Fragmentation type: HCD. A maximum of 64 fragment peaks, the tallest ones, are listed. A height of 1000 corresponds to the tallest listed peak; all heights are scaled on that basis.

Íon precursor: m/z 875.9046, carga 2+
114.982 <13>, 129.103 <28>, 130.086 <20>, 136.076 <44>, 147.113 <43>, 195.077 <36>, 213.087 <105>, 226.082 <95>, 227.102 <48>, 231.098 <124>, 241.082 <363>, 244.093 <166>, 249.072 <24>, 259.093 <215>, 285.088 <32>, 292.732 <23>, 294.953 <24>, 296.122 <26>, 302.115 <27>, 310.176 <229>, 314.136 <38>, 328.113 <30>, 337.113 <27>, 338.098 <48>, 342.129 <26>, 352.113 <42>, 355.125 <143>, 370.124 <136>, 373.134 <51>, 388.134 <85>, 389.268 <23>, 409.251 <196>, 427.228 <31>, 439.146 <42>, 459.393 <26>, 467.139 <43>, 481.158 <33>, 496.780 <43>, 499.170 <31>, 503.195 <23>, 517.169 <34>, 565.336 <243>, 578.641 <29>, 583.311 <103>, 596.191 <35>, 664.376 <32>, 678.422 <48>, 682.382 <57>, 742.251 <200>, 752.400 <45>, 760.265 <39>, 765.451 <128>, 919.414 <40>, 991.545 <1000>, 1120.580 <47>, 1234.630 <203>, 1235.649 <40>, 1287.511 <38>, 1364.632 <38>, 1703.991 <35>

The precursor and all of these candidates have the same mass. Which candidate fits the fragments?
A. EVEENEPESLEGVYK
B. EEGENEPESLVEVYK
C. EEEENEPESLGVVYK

Candidate C, EEEENEPESLGVVYK. b and y ions with a match: 3 for A, 4 for B and 12 for C.

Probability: 99%
Peaks accounted for: 129.10 is y1-H2O | 130.09 is y1-NH3 | 136.08 is imm(Y) | 147.11 is y1 | 226.08 is int. EN-H2O | 227.10 is int. EP | 231.10 is a2 | 241.08 is b2-H2O | 244.09 is int. EN | 259.09 is b2 | 296.12 is int. PES-H2O | 310.18 is y2 | 314.14 is int. PES | 355.13 is int. EEN-H2O | 370.12 is b3-H2O | 373.13 is int. EEN | 388.13 is b3 | 409.25 is y3 | 499.17 is b4-H2O | 565.34 is y5 | 583.31 is int. PESLGV | 678.42 is y6 | 742.25 is b6-H2O | 760.27 is b6 | 765.45 is y7 | 991.55 is y9 | 1120.58 is y10 | 1234.63 is y11